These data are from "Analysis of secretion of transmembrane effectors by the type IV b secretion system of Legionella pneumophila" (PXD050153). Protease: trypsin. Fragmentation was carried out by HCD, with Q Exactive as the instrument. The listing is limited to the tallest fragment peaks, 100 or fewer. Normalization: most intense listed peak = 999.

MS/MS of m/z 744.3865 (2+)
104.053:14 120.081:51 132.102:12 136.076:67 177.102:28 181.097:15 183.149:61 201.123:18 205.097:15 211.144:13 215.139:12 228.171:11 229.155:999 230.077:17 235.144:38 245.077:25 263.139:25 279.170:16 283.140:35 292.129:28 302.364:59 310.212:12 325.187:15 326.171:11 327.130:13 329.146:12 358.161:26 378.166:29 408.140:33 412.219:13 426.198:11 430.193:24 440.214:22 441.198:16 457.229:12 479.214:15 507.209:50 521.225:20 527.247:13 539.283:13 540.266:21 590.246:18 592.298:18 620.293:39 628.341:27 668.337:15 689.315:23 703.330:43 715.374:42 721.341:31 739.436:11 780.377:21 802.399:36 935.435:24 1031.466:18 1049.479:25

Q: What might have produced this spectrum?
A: {"VYDEITVDNPIPL": "99%"}

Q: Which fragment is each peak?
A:
132.102	y1
136.076	imm. Y
201.123	internal TV
211.144	y2-H2O
215.139	internal IT
229.155	y2
230.077	internal DN
235.144	a2
245.077	internal DE
263.139	b2
325.187	internal NPI
327.130	internal DNP
329.146	internal VDN
358.161	internal DEI
378.166	b3
408.140	internal YDE
426.198	internal VDNP
430.193	internal TVDN
440.214	internal DNPI
479.214	a4
507.209	b4
521.225	internal YDEI
592.298	a5
620.293	b5
703.330	b6-H2O
721.341	b6
802.399	b7-H2O
935.435	b8
1031.466	b9-H2O
1049.479	b9

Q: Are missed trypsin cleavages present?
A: There are none.

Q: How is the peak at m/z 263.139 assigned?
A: The ion b2 gives the peak at m/z 263.139; it corresponds to the first 2 residues (VY), charge 1+.